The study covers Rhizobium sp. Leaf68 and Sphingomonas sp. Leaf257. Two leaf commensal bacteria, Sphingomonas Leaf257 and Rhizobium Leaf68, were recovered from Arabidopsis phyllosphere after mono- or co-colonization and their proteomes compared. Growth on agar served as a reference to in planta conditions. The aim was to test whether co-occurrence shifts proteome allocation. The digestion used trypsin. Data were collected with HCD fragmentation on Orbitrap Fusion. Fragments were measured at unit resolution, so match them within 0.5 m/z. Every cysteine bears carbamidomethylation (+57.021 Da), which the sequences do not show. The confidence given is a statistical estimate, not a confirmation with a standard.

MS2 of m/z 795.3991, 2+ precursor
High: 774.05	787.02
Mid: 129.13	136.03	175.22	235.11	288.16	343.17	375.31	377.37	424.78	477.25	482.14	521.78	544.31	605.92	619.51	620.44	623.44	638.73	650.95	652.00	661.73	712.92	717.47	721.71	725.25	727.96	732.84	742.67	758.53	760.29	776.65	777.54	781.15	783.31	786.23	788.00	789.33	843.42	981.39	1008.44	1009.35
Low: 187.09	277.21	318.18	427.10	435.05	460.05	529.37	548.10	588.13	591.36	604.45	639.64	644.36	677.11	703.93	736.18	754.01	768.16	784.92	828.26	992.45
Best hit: [Carbamyl]-LMMEAQTSGVRPAR (probable, 85%)
Theoretical neutral mass: 1588.7814 Da
Bonds covered: 8 of 13
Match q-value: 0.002
Measured neutral mass: 1588.784 Da
Residues whose order the peaks leave open: M3-E4, A5-Q6, S8-G9, V10-R11, P12-A13
Peak labels:
- y1, 175.22
- y3, 343.17
- y7, 742.67
- y8, 843.42
- y10^2, 521.78
- y13^2, 717.47
- b2, 288.16
- b9, 992.45
- a1, 129.13
- a5, 591.36
- prec-18^2, 786.23